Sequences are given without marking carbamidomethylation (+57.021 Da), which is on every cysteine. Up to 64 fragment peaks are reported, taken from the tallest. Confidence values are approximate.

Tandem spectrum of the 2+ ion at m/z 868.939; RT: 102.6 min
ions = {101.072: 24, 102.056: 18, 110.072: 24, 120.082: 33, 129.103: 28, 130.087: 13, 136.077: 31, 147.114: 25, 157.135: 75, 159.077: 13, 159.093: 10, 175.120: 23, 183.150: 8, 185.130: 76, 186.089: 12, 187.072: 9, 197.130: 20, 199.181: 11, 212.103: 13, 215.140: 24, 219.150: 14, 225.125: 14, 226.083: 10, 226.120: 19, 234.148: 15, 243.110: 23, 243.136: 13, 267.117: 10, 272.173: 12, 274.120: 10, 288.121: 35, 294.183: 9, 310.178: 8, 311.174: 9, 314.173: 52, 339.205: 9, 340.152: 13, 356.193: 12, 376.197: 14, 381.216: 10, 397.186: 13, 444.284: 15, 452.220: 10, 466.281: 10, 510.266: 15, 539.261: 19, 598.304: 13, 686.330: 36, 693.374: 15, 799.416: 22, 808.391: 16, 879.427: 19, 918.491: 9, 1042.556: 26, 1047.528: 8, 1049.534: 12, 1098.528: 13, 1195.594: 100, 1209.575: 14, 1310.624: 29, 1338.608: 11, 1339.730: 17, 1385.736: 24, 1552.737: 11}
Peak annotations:
* 102.056 = imm. E
* 120.082 = imm. F
* 136.077 = imm. Y
* 157.135 = a2
* 175.120 = y1
* 185.130 = b2
* 186.089 = int(NA)
* 212.103 = int(PN)
* 215.140 = int(IE-28)
* 225.125 = int(IE-18)
* 243.136 = int(IE)
* 314.173 = b3
* 376.197 = y3
* 397.186 = int(PNNA)
* 539.261 = y4
* 598.304 = y10(2+)
* 686.330 = y5
* 799.416 = y6
* 1195.594 = y10
* 1310.624 = y11
* 1552.737 = y13
Proposed sequence: AIEIDPNNAIFYSNR
Match confidence: firm
PTMs: none
Source protein: Serine/threonine-protein phosphatase (PPT1, A0A1D8PJ89)
Location: 33-47
Taxon: Candida albicans
Stretches of unproven order: A1-I2, P6-A9, S13-N14

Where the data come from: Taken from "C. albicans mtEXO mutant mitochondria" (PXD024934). Sample organism: Candida albicans. Conditions of this sample: material: isolated mitochondria; extract: FASP trypsin digest. Proteolysis was carried out with trypsin. Fragmentation: HCD; instrument: LTQ Orbitrap Elite.